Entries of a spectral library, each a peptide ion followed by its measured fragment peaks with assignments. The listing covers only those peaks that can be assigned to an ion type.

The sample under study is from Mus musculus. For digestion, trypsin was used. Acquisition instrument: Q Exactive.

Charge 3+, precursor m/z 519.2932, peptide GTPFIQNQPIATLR
(120.081 : 4) "F immonium"
(131.082 : 15) "a2"
(159.076 : 14) "b2"
(175.119 : 13) "y1"
(271.177 : 4) "y2-NH3"
(282.182 : 3) "internal PIA"
(288.203 : 4) "y2"
(335.716 : 11) "y6++"
(358.213 : 18) "internal PFI"
(371.165 : 3) "internal QNQ"
(383.230 : 4) "internal PIAT"
(389.253 : 12) "y3"
(390.744 : 3) "y7-H2O++"
(442.275 : 3) "y4-H2O"
(443.263 : 3) "y4-NH3"
(460.288 : 61) "y4"
(486.272 : 18) "internal PFIQ"
(498.270 : 4) "b5-H2O"
(573.372 : 22) "y5"
(600.317 : 7) "internal PFIQN"
(652.417 : 3) "y6-H2O"
(653.400 : 5) "y6-NH3"
(670.425 : 100) "y6"
(728.372 : 11) "internal PFIQNQ"
(781.459 : 5) "y7-NH3"
(798.483 : 5) "y7"
(912.521 : 9) "y8"
(1023.562 : 4) "y9-NH3"
(1040.583 : 9) "y9"
(1153.679 : 6) "y10"
Confidence: 0.99